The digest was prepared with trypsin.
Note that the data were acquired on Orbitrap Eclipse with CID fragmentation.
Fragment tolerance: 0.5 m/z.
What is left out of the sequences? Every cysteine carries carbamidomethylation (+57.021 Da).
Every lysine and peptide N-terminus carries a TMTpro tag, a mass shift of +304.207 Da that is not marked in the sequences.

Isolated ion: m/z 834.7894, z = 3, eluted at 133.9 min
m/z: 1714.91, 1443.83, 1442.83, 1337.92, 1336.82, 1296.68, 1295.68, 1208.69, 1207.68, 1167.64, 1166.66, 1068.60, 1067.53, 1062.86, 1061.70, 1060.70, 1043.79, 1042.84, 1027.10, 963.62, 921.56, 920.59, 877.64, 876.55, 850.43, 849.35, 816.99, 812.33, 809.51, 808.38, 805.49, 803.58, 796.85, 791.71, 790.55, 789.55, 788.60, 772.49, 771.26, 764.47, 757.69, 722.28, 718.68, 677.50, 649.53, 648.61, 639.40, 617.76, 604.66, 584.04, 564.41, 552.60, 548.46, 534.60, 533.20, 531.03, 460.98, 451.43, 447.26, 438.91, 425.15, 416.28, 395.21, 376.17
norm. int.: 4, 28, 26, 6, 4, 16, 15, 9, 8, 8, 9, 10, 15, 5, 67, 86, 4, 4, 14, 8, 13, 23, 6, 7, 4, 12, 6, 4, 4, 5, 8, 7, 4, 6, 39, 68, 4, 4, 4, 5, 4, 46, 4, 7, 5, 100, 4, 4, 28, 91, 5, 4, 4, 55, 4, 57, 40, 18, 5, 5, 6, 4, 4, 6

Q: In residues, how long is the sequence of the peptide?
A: Residues: 17.

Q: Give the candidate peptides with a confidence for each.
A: CSPTVAFVEFPSSPQLK
Estimated confidence: confident, 99%

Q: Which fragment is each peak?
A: 395.21 -> y4^2 | 438.91 -> y5^2 | 451.43 -> y1 | 460.98 -> b6^2 | 531.03 -> y7^2 | 534.60 -> b7^2 | 564.41 -> y2 | 584.04 -> b8^2 | 604.66 -> y8^2 | 639.40 -> b9-H2O^2 | 648.61 -> b9^2 | 718.68 -> y10^2 | 722.28 -> b10^2 | 789.55 -> y4 | 790.55 -> y4+i | 849.35 -> b5 | 850.43 -> b5+i | 876.55 -> y5 | 920.59 -> b6 | 921.56 -> b6+i | 963.62 -> y6 | 1060.70 -> y7 | 1061.70 -> y7+i | 1067.53 -> b7 | 1068.60 -> b7+i | 1166.66 -> b8 | 1167.64 -> b8+i | 1207.68 -> y8 | 1295.68 -> b9 | 1336.82 -> y9 | 1442.83 -> b10 | 1443.83 -> b10+i

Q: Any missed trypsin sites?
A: None were missed.

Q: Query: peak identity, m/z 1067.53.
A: The identity of the m/z 1067.53 peak is b7: the first 7 residues (CSPTVAF), charge 1+.

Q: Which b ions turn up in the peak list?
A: b5, b6, b7, b8, b9 and b10.